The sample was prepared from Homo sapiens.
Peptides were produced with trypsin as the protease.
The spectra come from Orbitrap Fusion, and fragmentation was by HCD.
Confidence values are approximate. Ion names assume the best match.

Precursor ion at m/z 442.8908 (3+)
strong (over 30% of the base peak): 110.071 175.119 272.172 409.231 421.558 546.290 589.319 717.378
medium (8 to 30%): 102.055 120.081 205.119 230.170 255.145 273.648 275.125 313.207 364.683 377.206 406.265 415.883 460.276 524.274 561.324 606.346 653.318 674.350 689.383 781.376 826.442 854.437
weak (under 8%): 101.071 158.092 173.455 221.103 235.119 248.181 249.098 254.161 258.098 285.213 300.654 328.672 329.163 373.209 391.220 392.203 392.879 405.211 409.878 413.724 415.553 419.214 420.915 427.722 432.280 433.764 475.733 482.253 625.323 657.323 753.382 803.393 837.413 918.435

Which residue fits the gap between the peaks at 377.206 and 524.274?
They sit 147.068 apart, and that matches phenylalanine (F) (residue mass 147.068).

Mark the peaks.
immonium Q at 101.071, immonium E at 102.055, immonium H at 110.071, immonium F at 120.081, y1-NH3 at 158.092, y1 at 175.119, y3 2+ at 205.119, whole tag at 230.170, internal HP at 235.119, y2-H2O at 254.161, y2-NH3 at 255.145, y2 at 272.172, y4 2+ at 273.648, internal HH at 275.125, y5-NH3 2+ at 329.163, b1 at 377.206, y3-H2O at 391.220, y3-NH3 at 392.203, y3 at 409.231, precursor-CH4SO 3+ at 421.558, b2-CH4SO at 460.276, y7 2+ at 475.733, b2 at 524.274, y4 at 546.290, b3-CH4SO at 589.319, a3 at 625.323, b3 at 653.318, y5-NH3 at 657.323, y5 at 674.350, b4-CH4SO at 717.378, a4 at 753.382, b4 at 781.376, y6 at 803.393, b5-CH4SO at 854.437, b5 at 918.435

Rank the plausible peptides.
(+229.16)-M(+15.99)FEQHHPR - very strong, 99%